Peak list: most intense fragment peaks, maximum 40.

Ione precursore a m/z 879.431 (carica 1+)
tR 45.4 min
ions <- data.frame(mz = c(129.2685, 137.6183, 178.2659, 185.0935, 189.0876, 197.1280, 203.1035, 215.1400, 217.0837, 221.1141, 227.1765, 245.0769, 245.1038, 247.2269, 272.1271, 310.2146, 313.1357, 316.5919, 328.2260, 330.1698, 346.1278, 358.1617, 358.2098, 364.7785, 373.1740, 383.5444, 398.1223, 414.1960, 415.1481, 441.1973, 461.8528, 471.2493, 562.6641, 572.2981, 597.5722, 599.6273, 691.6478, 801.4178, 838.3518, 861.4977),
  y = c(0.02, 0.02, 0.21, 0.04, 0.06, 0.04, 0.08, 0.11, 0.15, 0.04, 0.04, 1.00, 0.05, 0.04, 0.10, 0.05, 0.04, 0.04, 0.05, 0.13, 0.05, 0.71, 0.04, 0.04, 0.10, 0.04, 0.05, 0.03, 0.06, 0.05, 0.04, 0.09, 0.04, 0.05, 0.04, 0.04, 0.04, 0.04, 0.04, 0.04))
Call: DEIITSTT (confidence 0.98)
PTMs: none
Formula: C36H62N8O17
Share of listed intensity explained: 66%
Backbone bonds with an ion: 5 of 7
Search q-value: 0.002
From protein: Pre-mRNA-processing-splicing factor 8 (PRPF8, Q6P2Q9)
Residues: 2052-2059
Neutral mass: 878.424 Da
Residues the ladder does not order: D1-E2
Identified fragments: 245.0769 b2; 358.1617 b3; 217.0837 a2; 330.1698 a3; 215.1400 IT internal; 471.2493 b4; 203.1035 y2-H2O; 189.0876 TS internal; 572.2981 b5; 328.2260 IIT internal; 310.2146 IIT-H2O internal; 197.1280 IT-H2O internal; 221.1141 y2; 227.1765 II internal

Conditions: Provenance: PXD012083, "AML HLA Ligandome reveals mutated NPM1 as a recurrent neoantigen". Sample: Homo sapiens. Sample details: clinical group: acute myeloid leukemia; extract: HLA-bound peptides (immunoprecipitation). Digestion enzyme: none used. Ion dissociation was performed by HCD.